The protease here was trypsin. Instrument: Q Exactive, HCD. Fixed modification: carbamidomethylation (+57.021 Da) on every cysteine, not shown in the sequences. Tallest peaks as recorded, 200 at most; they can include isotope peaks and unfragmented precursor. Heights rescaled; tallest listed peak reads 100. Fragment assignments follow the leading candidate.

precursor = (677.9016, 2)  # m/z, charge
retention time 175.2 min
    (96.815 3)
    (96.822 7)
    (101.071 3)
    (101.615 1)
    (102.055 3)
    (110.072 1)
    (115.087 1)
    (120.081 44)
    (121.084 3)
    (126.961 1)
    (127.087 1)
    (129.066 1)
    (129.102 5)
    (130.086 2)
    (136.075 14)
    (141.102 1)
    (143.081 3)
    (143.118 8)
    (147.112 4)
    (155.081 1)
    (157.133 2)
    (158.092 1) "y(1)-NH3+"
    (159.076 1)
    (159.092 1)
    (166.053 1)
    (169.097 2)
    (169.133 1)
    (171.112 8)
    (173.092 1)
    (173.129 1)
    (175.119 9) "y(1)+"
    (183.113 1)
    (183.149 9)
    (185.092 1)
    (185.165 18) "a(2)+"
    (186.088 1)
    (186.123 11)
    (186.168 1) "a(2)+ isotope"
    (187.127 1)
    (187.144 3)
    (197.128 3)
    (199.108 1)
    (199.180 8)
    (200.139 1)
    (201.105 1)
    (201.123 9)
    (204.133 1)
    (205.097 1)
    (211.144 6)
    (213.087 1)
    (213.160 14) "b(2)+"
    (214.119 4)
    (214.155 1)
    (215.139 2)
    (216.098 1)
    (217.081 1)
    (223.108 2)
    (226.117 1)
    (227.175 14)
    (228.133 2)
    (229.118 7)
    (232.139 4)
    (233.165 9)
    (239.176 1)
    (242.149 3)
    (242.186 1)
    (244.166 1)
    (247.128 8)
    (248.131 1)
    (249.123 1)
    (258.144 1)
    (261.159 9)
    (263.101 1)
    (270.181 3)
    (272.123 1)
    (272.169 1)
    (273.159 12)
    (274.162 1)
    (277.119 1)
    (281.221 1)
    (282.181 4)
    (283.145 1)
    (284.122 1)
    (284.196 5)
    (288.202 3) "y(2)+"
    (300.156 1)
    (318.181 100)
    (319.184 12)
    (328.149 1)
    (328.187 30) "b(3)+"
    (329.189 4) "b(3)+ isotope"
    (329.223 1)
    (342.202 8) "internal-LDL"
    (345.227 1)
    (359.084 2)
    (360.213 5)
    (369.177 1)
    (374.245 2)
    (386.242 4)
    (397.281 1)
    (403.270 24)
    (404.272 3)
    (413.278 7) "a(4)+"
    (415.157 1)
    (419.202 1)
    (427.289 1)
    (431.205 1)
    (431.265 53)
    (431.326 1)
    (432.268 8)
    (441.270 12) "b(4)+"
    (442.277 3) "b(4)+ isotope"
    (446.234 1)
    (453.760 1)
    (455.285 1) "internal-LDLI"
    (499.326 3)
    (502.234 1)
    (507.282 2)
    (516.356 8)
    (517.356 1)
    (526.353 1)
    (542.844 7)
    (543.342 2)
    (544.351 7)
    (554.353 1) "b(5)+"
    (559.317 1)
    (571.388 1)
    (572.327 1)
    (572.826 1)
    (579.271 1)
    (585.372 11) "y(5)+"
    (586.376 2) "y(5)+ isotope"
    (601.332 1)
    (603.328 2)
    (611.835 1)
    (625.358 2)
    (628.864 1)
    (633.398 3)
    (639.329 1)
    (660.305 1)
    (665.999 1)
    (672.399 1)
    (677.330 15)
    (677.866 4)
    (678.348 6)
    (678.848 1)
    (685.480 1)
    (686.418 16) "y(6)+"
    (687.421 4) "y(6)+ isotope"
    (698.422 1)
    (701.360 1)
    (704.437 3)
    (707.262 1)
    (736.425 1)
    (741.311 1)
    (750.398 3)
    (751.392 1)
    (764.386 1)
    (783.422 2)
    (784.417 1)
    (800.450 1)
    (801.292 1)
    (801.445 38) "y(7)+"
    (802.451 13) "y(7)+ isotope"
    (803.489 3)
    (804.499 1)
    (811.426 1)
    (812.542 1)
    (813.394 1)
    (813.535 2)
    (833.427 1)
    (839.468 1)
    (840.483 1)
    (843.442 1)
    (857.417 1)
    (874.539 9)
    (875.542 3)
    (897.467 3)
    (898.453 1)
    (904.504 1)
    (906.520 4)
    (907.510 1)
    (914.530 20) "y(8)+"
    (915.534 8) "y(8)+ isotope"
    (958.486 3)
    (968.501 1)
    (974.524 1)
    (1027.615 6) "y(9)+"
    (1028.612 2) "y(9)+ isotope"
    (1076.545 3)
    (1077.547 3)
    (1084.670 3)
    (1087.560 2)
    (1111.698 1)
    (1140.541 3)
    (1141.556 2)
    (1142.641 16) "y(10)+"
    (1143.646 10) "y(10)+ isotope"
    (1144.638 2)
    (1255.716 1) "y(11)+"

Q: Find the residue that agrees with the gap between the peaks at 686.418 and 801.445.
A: The separation is 115.027, consistent with aspartate (D) at residue mass 115.027.

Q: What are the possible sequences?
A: VLDLIDTPVTIR, near certain, 99%

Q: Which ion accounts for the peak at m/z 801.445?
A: m/z 801.445 is identified as y(7)+, representing the last 7 residues (DTPVTIR), charge 1+.